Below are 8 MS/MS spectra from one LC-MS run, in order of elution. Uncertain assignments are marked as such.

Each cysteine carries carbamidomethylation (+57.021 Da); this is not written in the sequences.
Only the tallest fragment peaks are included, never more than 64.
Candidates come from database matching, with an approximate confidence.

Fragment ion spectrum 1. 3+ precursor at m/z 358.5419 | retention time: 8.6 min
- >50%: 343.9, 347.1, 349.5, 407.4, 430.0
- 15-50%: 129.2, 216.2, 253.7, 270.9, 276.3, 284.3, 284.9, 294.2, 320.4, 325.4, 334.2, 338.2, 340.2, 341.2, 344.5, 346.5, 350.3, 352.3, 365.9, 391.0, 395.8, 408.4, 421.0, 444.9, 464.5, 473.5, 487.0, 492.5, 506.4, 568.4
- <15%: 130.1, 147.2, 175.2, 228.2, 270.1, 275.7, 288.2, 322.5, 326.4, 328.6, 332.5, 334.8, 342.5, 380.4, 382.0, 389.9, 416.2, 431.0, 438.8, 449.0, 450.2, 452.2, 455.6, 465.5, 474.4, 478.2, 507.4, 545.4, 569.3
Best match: TNKSHVIFK
Match probability: 99%
Formula: C49H80N14O13
Mass error: +0.9 ppm
Explained intensity: 39%
Bond coverage: 8 of 8
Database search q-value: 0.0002
Source protein: S-arrestin (Sag, P20443)
Labelled peaks: 147.2 y1, 294.2 y2, 407.4 y3, 506.4 y4, 322.5 y5²⁺, 365.9 y6²⁺, 430.0 y7²⁺, 487.0 y8²⁺, 568.4 b5, 284.9 b5²⁺, 334.2 b6²⁺, 391.0 b7²⁺, 464.5 b8²⁺, 129.2 y1-H2O, 216.2 b2 or b4²⁺, 408.4 y3 M+1, 507.4 y4 M+1, 569.3 b5 M+1

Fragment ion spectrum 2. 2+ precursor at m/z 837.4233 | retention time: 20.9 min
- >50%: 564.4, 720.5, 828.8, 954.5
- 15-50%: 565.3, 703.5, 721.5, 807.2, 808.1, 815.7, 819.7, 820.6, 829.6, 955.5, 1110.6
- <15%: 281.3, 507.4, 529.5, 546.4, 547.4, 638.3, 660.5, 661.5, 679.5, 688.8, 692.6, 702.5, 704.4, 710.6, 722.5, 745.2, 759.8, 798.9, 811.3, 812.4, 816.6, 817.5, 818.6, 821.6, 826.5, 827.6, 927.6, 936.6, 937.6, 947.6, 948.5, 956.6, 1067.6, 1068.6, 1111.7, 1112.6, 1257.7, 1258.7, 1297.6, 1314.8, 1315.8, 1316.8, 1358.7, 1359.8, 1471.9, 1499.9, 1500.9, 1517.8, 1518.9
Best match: GKITFYEDRGFQGR
Match probability: 99%
Formula: C75H112N22O22
Mass error: -0.1 ppm
Explained intensity: 68%
Bond coverage: 8 of 13
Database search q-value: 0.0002
Labelled peaks: 507.4 y4, 564.4 y5, 720.5 y6, 745.2 y12²⁺, 547.4 b5, 710.6 b6, 954.5 b8, 1110.6 b9, 1314.8 b11, 1499.9 b13, 546.4 y5-H2O, 702.5 y6-H2O, 703.5 y6-NH3, 817.5 y7-H2O, 947.6 y8-NH3, 1257.7 y10-NH3, 1358.7 y11-NH3, 679.5 y11-H2O²⁺, 281.3 b3-H2O, 529.5 b5-H2O, 936.6 b8-H2O, 828.8 precursor-H2O²⁺, 565.3 y5 M+1, 704.4 y6-NH3 M+1, 721.5 y6 M+1, 955.5 b8 M+1, 1111.7 b9 M+1, 1258.7 y10-NH3 M+1, 1359.8 y11-NH3 M+1, 1500.9 b13 M+1

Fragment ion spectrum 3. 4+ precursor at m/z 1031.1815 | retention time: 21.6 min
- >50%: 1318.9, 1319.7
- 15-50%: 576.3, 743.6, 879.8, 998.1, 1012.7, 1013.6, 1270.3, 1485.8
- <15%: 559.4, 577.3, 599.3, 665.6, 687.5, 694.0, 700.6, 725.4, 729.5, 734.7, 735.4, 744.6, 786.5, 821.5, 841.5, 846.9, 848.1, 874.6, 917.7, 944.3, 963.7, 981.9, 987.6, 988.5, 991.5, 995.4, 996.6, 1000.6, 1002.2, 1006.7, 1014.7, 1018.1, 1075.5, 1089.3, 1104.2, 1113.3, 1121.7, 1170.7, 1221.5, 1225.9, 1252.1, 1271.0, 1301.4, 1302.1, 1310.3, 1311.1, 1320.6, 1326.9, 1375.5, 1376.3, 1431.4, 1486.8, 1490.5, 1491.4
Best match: SVRSCPDAHTSDTASDSEASDSDAMDQSREEPLGDGELP
Match probability: 60%
Labelled peaks: 1318.9 y25²⁺, 687.5 b6, 1485.8 b14, 743.6 b14²⁺, 1486.8 b14 M+1

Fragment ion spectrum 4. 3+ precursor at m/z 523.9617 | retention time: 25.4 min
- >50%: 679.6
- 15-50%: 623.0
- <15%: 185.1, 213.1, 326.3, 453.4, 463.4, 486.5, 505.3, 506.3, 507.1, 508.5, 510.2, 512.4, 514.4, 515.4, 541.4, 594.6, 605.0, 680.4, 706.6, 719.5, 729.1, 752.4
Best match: IVSEKPTTQARSPR
Match probability: 90%
Formula: C66H116N22O22
Mass error: -0.1 ppm
Explained intensity: 67%
Bond coverage: 2 of 13
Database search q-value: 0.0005
Source protein: Coiled-coil domain-containing protein 9B (Ccdc9b, A3KGF9)
Labelled peaks: 679.6 y12²⁺, 453.4 y12³⁺, 729.1 y13²⁺, 213.1 b2, 185.1 a2

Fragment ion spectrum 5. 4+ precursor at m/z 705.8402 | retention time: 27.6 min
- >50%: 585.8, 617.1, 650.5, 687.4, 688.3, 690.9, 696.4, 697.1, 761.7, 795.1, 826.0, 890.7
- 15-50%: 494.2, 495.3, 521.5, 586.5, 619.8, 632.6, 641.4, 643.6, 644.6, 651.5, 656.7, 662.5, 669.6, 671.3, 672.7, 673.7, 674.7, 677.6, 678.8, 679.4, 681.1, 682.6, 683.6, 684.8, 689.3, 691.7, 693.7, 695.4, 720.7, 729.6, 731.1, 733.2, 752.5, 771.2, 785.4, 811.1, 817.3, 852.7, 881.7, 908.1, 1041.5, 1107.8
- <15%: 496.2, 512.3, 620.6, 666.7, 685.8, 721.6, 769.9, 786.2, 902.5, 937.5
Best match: KLMHMADTIEEGTMPKEM(ox)SDIIQR
Match probability: 85%
Formula: C117H198N32O40S4
Mass error: -0.3 ppm
Explained intensity: 30%
Bond coverage: 7 of 23
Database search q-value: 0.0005
Source protein: Guanine nucleotide-binding protein G(t) subunit alpha-1 (Gnat1, P20612)
Labelled peaks: 733.2 y12²⁺, 761.7 y13²⁺, 826.0 y14²⁺, 890.7 y15²⁺, 641.4 b5, 1041.5 b9, 521.5 b9²⁺, 585.8 b10²⁺, 650.5 b11²⁺, 678.8 b12²⁺, 729.6 b13²⁺, 795.1 b14²⁺

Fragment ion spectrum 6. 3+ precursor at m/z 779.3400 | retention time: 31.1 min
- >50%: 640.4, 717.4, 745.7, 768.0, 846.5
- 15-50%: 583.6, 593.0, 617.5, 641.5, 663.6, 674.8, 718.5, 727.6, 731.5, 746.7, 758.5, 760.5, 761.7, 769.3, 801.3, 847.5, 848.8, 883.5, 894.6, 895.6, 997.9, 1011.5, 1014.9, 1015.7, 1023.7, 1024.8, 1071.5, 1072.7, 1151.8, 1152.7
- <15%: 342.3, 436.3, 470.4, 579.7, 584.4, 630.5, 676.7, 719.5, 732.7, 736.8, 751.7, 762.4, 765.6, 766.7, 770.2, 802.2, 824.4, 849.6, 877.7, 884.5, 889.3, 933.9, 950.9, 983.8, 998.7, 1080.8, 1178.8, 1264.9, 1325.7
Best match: KLEVFGDCDNFQDQGFM(ox)NR
Match probability: 99%
Formula: C99H146N28O34S2
Mass error: -0.7 ppm
Explained intensity: 22%
Bond coverage: 7 of 18
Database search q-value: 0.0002
Source protein: Gamma-crystallin N (Crygn, Q8VHL5)
Labelled peaks: 436.3 y3, 640.4 y5, 883.5 y7, 1011.5 y8, 933.9 y15²⁺, 470.4 b4, 617.5 b5, 1325.7 b11, 663.6 b11²⁺, 727.6 b12²⁺, 848.8 b14²⁺, 877.7 b15²⁺, 950.9 b16²⁺, 1015.7 b17-H2O²⁺, 641.5 y5 M+1, 884.5 y7 M+1

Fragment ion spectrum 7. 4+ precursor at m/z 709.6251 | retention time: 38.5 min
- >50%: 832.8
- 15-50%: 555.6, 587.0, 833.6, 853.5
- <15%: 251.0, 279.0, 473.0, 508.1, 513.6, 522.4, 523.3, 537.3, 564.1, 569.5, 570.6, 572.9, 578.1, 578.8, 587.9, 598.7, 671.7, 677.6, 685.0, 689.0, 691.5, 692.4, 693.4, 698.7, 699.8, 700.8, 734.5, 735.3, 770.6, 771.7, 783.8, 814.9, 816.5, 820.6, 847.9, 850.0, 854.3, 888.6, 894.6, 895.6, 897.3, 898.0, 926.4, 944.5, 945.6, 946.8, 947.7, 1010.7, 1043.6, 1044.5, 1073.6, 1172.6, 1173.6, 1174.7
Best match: DYVDHVSQVEPVDGVVLVDPELVKGK
Match probability: 90%
Formula: C127H203N31O42
Mass error: +0.4 ppm
Explained intensity: 71%
Bond coverage: 6 of 25
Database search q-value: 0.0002
Source protein: S-arrestin (Sag, P20443)
Labelled peaks: 770.6 y7, 832.8 y16²⁺, 555.6 y16³⁺, 897.3 y17²⁺, 946.8 y18²⁺, 853.5 y24³⁺, 944.5 b8, 1043.6 b9, 522.4 b9²⁺, 1172.6 b10, 587.0 b10²⁺, 820.6 b15²⁺, 251.0 a2, 771.7 y7 M+1, 945.6 b8 M+1, 1044.5 b9 M+1, 1173.6 b10 M+1

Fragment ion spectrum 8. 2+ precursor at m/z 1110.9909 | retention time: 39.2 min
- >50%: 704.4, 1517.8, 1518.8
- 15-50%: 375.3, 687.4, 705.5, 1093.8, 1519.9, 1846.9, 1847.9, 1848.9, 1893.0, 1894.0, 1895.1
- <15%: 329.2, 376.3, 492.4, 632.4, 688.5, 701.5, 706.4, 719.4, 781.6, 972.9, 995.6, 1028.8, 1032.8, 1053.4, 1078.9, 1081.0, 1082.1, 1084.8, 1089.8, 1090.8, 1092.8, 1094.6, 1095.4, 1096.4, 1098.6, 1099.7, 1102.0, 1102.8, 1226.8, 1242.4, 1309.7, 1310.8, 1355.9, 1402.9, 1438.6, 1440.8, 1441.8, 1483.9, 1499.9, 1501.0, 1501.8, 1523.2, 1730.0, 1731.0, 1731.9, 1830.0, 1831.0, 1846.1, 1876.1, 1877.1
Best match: RGDYPDYQQWMGFSDSIR
Match probability: 99%
Formula: C98H137N27O31S
Mass error: -1.0 ppm
Explained intensity: 70%
Bond coverage: 8 of 17
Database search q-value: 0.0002
Source protein: Gamma-crystallin A (Cryga, P04345)
Labelled peaks: 375.3 y3, 781.6 y7, 1098.6 y9, 1226.8 y10, 1517.8 y12, 1730.0 y14, 1893.0 y15, 329.2 b3, 492.4 b4, 704.4 b6, 995.6 b8, 1309.7 b10, 1440.8 b11, 1846.9 b15, 1499.9 y12-H2O, 687.4 b6-NH3, 1830.0 b15-NH3, 376.3 y3 M+1, 688.5 b6-NH3 M+1, 705.5 b6 M+1, 1099.7 y9 M+1, 1441.8 b11 M+1, 1518.8 y12 M+1, 1731.0 y14 M+1, 1831.0 b15-NH3 M+1, 1847.9 b15 M+1, 1894.0 y15 M+1

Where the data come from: Source organism: Mus musculus. For digestion, trypsin was used. Instrument used: LTQ Orbitrap Velos. Fragments were measured at unit resolution, so match them within 0.5 m/z.